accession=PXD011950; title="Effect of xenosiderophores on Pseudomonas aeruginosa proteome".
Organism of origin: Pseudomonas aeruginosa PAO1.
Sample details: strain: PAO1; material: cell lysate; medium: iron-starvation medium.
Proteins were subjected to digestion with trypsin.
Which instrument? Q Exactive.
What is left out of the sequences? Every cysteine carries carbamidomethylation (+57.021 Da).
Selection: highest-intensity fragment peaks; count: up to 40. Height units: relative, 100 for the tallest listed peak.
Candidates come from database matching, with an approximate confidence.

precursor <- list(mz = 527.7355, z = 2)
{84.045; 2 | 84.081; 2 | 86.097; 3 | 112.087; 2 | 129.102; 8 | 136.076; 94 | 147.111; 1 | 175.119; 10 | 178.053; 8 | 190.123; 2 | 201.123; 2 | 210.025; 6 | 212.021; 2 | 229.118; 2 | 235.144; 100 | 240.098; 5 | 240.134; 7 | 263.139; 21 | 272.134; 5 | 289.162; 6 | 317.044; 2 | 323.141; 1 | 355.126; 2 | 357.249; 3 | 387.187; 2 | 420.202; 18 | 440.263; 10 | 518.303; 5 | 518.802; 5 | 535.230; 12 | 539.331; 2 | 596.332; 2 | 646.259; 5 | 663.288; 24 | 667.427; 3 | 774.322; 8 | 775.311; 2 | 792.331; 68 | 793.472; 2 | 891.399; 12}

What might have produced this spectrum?
YVEQDMNR
ID confidence: 99%

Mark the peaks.
m/z 84.045: immonium E-H2O
m/z 112.087: immonium R-NH3
m/z 136.076: immonium Y
m/z 175.119: y(1)
m/z 201.123: int VE-CO
m/z 229.118: int VE
m/z 235.144: a(2)
m/z 263.139: b(2)
m/z 272.134: y(2)-NH3
m/z 289.162: y(2)
m/z 323.141: y(5)-H2O(2+)
m/z 420.202: y(3)
m/z 535.230: y(4)
m/z 646.259: y(5)-NH3
m/z 663.288: y(5)
m/z 774.322: y(6)-H2O
m/z 775.311: y(6)-NH3
m/z 792.331: y(6)
m/z 891.399: y(7)

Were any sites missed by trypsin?
The peptide contains none.

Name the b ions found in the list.
b2.

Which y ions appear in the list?
y1, y2, y3, y4, y5, y6 and y7.